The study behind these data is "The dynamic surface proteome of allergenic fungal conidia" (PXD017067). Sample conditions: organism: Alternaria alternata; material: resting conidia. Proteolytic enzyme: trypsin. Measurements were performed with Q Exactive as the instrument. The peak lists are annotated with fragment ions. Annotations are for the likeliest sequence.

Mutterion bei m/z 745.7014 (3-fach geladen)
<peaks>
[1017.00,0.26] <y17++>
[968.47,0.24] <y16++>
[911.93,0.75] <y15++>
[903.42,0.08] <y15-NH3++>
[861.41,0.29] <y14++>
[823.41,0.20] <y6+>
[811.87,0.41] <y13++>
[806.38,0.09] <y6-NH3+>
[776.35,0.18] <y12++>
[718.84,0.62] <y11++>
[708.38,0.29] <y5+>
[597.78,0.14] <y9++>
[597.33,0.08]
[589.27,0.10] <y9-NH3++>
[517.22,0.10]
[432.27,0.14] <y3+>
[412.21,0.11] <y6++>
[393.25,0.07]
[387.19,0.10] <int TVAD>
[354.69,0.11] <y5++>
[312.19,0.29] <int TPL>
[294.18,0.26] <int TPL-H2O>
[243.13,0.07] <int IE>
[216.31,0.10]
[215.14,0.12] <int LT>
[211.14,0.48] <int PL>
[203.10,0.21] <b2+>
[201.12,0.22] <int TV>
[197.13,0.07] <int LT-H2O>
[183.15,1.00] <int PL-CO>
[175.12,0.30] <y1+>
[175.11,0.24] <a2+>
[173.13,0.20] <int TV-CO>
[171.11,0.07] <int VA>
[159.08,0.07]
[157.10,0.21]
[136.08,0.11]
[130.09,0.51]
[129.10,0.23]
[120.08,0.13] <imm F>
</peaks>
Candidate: TTPLTVADIEQQDDFETRR
Est. probability: 0.99
Molecular formula: C94H151N27O36
Matched intensity: 84%
Backbone bonds with an ion: 12 of 18
Protein match: Oxysterol-binding protein (AA0117_g12175, A0A177DA65)
Observed mass: 2234.082 Da
Order not shown by the fragments: I9-E10, Q11-D13, F15-E16, T17-R18